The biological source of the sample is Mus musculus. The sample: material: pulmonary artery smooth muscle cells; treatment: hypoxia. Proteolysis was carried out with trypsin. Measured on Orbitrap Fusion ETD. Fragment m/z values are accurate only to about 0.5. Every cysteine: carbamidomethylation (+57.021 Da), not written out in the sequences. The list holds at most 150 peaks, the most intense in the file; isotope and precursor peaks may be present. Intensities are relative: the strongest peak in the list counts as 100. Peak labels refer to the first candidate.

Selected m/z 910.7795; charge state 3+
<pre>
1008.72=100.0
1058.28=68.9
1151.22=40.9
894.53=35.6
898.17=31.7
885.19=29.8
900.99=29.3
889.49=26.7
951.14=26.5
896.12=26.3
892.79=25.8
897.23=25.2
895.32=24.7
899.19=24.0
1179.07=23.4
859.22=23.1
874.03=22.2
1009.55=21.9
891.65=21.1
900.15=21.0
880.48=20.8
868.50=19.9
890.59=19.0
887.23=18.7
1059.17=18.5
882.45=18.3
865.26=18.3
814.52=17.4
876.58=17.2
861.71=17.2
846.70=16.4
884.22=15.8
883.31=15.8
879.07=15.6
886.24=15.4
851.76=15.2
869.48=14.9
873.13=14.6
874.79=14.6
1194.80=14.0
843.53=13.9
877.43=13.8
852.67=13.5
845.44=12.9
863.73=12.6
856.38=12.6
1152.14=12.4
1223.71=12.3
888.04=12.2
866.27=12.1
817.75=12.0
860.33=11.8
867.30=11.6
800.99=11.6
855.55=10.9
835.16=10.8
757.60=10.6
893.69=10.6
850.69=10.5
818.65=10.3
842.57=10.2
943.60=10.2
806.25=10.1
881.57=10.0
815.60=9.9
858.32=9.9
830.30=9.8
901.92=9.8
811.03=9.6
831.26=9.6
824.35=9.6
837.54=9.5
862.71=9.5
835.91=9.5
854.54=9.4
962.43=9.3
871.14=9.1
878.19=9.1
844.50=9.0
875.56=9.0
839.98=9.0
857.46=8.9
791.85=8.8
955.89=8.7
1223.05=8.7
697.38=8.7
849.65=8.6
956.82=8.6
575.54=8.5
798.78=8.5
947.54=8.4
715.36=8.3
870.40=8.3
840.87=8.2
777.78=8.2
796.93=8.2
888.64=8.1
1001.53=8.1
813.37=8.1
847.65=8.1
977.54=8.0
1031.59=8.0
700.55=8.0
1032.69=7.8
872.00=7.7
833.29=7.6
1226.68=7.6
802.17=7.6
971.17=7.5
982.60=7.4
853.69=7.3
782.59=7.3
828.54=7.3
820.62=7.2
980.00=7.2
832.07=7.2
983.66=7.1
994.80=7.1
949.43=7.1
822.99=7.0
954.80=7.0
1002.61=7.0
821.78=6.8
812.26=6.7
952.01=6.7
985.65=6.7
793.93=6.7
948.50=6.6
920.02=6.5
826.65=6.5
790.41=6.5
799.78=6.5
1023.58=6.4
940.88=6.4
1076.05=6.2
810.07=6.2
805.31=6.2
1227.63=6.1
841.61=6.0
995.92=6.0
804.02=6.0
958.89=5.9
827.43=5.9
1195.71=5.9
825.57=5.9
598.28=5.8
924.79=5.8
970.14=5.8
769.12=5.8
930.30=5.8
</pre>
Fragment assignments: 1008.72: y17++, 1058.28: y18++, 1151.22: y19++, 894.53: y15++, 951.14: y16++, 880.48: b16++, 814.52: y14++, 1194.80: y20++, 757.60: y13++, 943.60: b9+, 830.30: b8+, 1223.05: y21++, 715.36: b7+, 598.28: b6-H2O+
Leading candidate: GVEGSWVDICNNPAMEAEILKEIR
Estimated probability: 90%
PTMs: only the fixed ones | Elemental formula: C117H188N32O39S2 | Monoisotopic mass: 2729.3153 Da | Intensity explained: 20% | Protein's organism: Mus musculus | Observed mass: 2729.317 Da